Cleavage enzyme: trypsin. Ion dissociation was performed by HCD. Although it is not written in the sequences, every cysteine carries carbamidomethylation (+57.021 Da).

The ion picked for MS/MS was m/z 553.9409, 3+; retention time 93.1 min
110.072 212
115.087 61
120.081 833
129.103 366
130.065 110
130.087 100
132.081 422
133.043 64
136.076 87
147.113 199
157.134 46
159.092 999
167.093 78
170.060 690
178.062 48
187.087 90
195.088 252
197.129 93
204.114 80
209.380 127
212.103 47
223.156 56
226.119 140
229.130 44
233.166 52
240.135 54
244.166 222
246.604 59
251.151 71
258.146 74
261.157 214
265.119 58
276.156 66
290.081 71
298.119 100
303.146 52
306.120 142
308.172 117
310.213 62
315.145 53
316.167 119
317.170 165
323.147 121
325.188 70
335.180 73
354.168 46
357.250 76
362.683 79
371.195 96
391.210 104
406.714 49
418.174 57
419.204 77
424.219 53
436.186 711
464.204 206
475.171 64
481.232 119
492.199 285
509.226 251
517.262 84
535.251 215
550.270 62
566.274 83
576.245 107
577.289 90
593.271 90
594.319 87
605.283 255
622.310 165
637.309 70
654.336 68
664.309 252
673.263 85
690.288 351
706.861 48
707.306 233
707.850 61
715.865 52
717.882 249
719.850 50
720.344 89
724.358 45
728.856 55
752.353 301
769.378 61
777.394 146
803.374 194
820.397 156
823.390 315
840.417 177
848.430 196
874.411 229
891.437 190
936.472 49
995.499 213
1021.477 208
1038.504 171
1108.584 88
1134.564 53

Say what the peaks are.
147.113 -> y1; 276.156 -> y2; 436.186 -> y3; 593.271 -> y4; 820.397 -> y6; 891.437 -> y7; 1038.504 -> y8; 315.145 -> b2; 509.226 -> b4; 622.310 -> b5; 769.378 -> b6; 840.417 -> b7; 129.103 -> y1-18; 130.087 -> y1-17; 258.146 -> y2-18; 418.174 -> y3-18; 576.245 -> y4-17; 690.288 -> y5-17; 803.374 -> y6-17; 874.411 -> y7-17; 1021.477 -> y8-17; 1134.564 -> y9-17; 728.856 -> y12-17^2+; 298.119 -> b2-17; 492.199 -> b4-17; 246.604 -> b4-17^2+; 605.283 -> b5-17; 303.146 -> b5-17^2+; 752.353 -> b6-17; 823.390 -> b7-17; 936.472 -> b8-17; 481.232 -> a4; 594.319 -> a5; 167.093 -> internal GH-28; 195.088 -> internal GH; 223.156 -> internal HI-28; 251.151 -> internal HI; 290.081 -> internal CE; 308.172 -> internal GHI; 323.147 -> internal QGH; 110.072 -> Imm-H; 120.081 -> Imm-F; 133.043 -> Imm-C(cam); 159.092 -> Imm-W

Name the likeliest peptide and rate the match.
1. WQGHIFALNR(+0.98)CEK (0.98)

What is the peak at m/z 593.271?
The peak at m/z 593.271 is assigned to y4, which represents the last 4 residues (RCEK), charge 1+.